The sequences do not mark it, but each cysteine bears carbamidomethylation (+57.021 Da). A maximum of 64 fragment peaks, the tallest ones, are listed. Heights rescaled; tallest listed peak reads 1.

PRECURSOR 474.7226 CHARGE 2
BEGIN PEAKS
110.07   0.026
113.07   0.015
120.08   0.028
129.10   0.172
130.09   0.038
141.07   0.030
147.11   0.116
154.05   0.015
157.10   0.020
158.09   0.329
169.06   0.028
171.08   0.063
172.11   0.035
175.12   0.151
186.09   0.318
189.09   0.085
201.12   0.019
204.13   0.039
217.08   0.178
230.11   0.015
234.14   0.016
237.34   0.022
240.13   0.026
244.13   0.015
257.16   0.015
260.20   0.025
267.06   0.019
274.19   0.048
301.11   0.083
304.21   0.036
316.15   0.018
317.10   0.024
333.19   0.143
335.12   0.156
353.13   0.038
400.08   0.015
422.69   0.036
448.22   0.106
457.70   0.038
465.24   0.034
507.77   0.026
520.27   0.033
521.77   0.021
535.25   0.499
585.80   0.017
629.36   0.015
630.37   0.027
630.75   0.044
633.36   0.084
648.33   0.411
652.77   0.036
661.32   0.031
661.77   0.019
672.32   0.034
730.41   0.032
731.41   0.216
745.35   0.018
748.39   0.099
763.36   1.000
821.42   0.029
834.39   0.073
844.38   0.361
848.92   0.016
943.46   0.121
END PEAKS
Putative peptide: NADLSDASR (99%)
Modifications: none; Calculated mass: 947.4308 Da; From protein: Protein Daple (CCDC88C, Q9P219)
Explained peaks: y7 763.36; y5 535.25; y6 648.33; a2 158.09; b2 186.09; y1 175.12; y3 333.19; y4 448.22; b3 301.11; y8 834.39; b2-17 169.06; int. LS 201.12; y7-18 745.35; int. DLS 316.15

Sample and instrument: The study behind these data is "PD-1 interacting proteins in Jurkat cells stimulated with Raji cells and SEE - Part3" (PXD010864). The sample derives from Homo sapiens. The sample: strain: Jurkat T cells with Raji B cells; material: cell lysate; extract: Strep-Tactin affinity purification of PD-1 complexes. The protease used was trypsin. The measurements were made on Orbitrap Fusion Lumos. Fragment m/z values are singly charged equivalents where a charge could be assigned, and as recorded otherwise.